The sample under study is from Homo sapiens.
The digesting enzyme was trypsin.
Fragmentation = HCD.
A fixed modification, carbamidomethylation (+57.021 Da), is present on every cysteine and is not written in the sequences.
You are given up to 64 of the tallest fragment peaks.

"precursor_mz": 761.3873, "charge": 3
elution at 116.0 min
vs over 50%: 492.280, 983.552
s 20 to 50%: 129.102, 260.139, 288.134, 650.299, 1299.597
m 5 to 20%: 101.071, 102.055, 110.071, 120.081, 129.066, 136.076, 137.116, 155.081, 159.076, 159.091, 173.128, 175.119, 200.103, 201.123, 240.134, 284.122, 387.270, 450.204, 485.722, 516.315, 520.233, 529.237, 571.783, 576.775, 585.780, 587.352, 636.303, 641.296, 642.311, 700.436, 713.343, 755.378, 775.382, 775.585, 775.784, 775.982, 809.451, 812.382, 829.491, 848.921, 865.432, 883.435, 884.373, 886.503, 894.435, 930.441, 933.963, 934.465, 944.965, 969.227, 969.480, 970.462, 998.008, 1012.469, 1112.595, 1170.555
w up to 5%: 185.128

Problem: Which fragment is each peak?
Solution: 102.055 (immonium E), 110.071 (immonium H), 155.081 (internal-PG), 159.076 (internal-SA), 159.091 (immonium W), 173.128 (internal-SL-CO), 175.119 (y1), 185.128 (internal-LA), 200.103 (b3-NH3++), 201.123 (internal-SL), 260.139 (a2), 284.122 (internal-EPG), 288.134 (b2), 387.270 (y3), 450.204 (b8++), 485.722 (b9++), 492.280 (y9++), 516.315 (y4), 520.233 (b10-H2O++), 529.237 (b10++), 576.775 (b11-H2O++), 585.780 (b11++), 587.352 (y5), 641.296 (b12-H2O++), 650.299 (b12++), 700.436 (y6), 755.378 (precursor-H2O+++), 886.503 (y8), 933.963 (y18++), 934.465 (y18++ 13C), 983.552 (y9), 998.008 (y19++), 1112.595 (y10), 1170.555 (b11), 1299.597 (b12)

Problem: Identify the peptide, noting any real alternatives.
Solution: TWKGSDHSASLEPGELAELVR
P(correct): 0.99

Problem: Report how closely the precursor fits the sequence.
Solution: Error +2.7 ppm vs. calculated m/z 761.3852.

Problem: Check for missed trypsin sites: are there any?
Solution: The peptide has 1, after K3.

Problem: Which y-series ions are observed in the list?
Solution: y1, y3, y4, y5, y6, y8, y9, y10, y18 and y19.

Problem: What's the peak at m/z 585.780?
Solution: The ion at m/z 585.780 is b11++, corresponding to the first 11 residues (TWKGSDHSASL), charge 2+.